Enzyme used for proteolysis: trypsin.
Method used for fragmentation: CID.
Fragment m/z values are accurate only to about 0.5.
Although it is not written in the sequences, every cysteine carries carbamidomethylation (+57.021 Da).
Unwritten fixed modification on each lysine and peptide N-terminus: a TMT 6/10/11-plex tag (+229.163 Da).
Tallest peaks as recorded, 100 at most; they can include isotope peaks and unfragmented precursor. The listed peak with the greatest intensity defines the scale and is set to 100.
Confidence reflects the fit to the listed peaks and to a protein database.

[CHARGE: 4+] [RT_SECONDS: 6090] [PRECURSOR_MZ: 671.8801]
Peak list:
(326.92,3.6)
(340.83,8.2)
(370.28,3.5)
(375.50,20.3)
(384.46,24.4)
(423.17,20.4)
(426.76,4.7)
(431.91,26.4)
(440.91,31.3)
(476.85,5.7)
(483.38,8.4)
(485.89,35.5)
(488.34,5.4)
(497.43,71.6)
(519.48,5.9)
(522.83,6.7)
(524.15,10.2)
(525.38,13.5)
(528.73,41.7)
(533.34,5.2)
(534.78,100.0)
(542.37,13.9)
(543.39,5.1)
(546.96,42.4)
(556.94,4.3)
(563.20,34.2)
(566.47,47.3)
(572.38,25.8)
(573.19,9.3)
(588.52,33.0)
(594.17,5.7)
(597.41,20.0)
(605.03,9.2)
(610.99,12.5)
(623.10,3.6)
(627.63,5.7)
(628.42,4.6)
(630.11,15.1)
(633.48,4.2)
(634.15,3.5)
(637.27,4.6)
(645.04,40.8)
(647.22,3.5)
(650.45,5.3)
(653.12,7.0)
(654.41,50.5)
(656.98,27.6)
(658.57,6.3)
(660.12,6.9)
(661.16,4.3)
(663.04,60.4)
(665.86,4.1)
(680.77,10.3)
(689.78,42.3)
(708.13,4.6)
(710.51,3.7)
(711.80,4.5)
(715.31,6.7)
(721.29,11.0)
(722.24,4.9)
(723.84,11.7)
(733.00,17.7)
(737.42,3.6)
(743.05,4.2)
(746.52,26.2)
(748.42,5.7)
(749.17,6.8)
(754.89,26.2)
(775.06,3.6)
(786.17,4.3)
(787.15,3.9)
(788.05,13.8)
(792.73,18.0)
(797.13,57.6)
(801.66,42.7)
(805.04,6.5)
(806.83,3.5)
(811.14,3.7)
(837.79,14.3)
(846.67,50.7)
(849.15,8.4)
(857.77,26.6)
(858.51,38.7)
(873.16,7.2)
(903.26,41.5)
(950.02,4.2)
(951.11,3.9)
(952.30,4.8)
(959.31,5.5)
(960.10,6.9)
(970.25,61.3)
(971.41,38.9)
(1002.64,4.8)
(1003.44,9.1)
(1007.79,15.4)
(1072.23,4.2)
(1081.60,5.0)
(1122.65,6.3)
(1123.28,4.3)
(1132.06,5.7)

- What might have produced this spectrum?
  LLSHSLLVTLASHLPSDFTPAVH (0.99)

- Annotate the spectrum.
  423.17 (y4), 524.15 (y5), 970.25 (y9), 485.89 (y9++), 542.37 (y10++), 610.99 (y11++), 654.41 (y12++), 746.52 (y14++), 797.13 (y15++), 846.67 (y16++), 903.26 (y17++), 1003.44 (y19++), 340.83 (b4++), 384.46 (b5++), 440.91 (b6++), 497.43 (b7++), 546.96 (b8++), 597.41 (b9++), 733.00 (b12++), 801.66 (b13++), 534.78 (b13+++), 858.51 (b14++), 605.03 (b15+++), 1007.79 (b17++), 721.29 (b18+++), 754.89 (b19+++), 788.05 (y15-H2O++), 525.38 (b3-H2O), 792.73 (b13-H2O++), 849.15 (b14-H2O++), 689.78 (y13++ or b11++), 971.41 (y9 M+1)

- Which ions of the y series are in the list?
  y4, y5, y9, y10, y11, y12, y14, y15, y16, y17 and y19.

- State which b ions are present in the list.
  b4, b5, b6, b7, b8, b9, b12, b13, b14, b15, b17, b18 and b19.

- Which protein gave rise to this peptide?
  Hemoglobin subunit alpha (HBA, P01966, Bos taurus), residues 101 to 123.